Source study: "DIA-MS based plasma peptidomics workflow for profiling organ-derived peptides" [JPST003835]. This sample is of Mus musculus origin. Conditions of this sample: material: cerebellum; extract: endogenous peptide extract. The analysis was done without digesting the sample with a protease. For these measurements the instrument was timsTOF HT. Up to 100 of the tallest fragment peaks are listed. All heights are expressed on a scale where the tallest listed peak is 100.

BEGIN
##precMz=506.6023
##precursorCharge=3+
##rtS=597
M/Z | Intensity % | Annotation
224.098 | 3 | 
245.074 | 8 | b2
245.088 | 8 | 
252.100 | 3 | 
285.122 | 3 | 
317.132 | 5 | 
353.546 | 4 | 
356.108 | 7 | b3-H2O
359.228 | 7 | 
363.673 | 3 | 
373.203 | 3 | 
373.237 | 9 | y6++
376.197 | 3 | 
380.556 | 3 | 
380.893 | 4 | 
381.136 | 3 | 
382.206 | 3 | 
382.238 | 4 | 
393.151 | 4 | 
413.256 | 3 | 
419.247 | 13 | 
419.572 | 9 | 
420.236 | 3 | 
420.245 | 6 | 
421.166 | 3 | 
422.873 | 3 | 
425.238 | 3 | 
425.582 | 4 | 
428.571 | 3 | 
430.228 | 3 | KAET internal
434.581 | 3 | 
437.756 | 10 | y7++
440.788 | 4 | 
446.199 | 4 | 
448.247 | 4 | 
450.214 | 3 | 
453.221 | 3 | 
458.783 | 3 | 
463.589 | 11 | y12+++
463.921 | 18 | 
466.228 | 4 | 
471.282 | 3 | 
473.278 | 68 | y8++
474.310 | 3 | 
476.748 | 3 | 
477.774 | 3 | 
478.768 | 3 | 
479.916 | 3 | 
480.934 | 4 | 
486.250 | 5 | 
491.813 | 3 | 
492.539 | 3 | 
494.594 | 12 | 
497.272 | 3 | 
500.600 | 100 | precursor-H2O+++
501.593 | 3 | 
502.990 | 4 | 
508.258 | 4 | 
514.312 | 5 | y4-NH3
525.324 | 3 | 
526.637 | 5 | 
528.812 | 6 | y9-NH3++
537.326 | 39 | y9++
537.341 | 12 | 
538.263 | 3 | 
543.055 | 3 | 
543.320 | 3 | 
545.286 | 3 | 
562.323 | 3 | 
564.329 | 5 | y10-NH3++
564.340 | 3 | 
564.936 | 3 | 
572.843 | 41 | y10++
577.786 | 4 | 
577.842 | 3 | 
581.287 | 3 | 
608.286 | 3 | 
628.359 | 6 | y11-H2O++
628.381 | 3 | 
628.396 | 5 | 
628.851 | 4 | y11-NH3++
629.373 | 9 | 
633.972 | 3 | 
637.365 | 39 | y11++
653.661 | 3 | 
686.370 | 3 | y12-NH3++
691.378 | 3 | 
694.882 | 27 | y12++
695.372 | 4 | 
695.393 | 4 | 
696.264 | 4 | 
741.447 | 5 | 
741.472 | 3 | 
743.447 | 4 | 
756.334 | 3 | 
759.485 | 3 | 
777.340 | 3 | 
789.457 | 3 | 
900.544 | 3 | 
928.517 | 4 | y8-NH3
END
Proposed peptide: EDEAKAETIRSLR (prob. 99%)
Mass error: +0.4 ppm
Explained intensity: 54%
Source protein: Synapsin-2 (Syn2, Q64332)
Protein positions: 565-577
Organism: Mus musculus
Residues the ladder does not order: T8-R13